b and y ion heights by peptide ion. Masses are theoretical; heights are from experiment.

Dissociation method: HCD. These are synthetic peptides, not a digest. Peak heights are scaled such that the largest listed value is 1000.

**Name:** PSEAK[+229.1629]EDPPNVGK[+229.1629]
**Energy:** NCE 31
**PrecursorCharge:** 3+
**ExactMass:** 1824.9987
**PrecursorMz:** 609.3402
MZ  RelativeIntensity  annotation
185.092  40  b2
314.135  20  b3
371.718  50  b5++
372.234  110  y5++
376.276  70  y1
385.172  10  b4
420.761  1000  y6++
433.297  170  y2
436.240  50  b6++
493.753  280  b7++
532.366  80  y3
542.280  40  b8++
590.806  30  b9++
646.409  80  y4
647.827  30  b10++
697.362  20  b11++
721.424  20  y9++
742.430  30  b5
743.461  180  y5
756.943  20  y10++
821.464  20  y11++
840.514  280  y6
864.980  20  y12++
871.472  40  b6
955.541  20  y7
986.499  560  b7
1083.552  10  b8
1084.584  10  y8
//

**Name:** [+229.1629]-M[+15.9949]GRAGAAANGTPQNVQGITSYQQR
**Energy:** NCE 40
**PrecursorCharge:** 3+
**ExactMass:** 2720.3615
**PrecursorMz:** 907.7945
MZ  RelativeIntensity  annotation
175.119  480  y1
295.668  20  b3++
303.178  140  y2
377.206  30  b1
431.236  150  y3
523.274  70  b9++
551.785  120  b10++
594.299  180  y4
602.309  200  b11++
661.365  40  b4
681.331  310  y5
714.864  90  b13++
718.387  70  b5
771.886  100  b14++
782.379  660  y6
789.424  90  b6
895.463  210  y7
952.485  1000  y8
1064.542  220  b20++
1080.543  850  y9
1144.578  50  y22++
1173.089  50  y23++
1179.612  390  y10
1203.610  90  b11
1293.655  380  y11
1421.713  70  y12
1518.766  260  y13
//

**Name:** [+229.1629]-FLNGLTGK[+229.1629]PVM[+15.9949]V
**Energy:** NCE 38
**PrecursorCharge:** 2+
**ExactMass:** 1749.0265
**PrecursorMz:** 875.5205
MZ  RelativeIntensity  annotation
265.122  130  y2
364.190  20  y3
377.239  780  b1
461.243  110  y4
490.323  380  b2
604.366  260  b3
645.403  1000  b8++
661.387  240  b4
693.929  100  b9++
743.463  460  b10++
774.471  250  b5
816.981  50  b11++
818.501  30  y5
875.519  700  b6
932.540  100  b7
976.570  50  y7
1089.654  10  y8
1146.675  20  y9
1260.718  20  y10
1289.798  70  b8
1373.802  20  y11
//

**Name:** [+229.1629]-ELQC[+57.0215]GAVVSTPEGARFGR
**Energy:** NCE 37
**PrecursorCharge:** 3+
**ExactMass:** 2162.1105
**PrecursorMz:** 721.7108
MZ  RelativeIntensity  annotation
175.119  180  y1
232.140  60  y2
303.677  10  y5++
332.188  570  y6++
359.213  400  b1
379.209  130  y3
445.236  630  y8++
472.297  250  b2
495.759  130  y9++
539.275  180  y10++
588.810  200  y11++
600.355  340  b3
606.347  10  y5
638.344  80  y12++
663.369  120  y6
673.862  40  y13++
702.373  110  y14++
760.386  120  b4
782.388  130  y15++
792.411  20  y7
817.408  390  b5
846.418  100  y16++
888.445  1000  b6
889.464  670  y8
892.962  40  b15++
902.960  190  y17++
987.513  450  b7
990.512  60  y9
995.007  80  b17++
1077.544  180  y10
1086.582  100  b8
1173.614  40  b9
1176.612  80  y11
1274.661  10  b10
1275.680  20  y12
1500.757  10  b12
//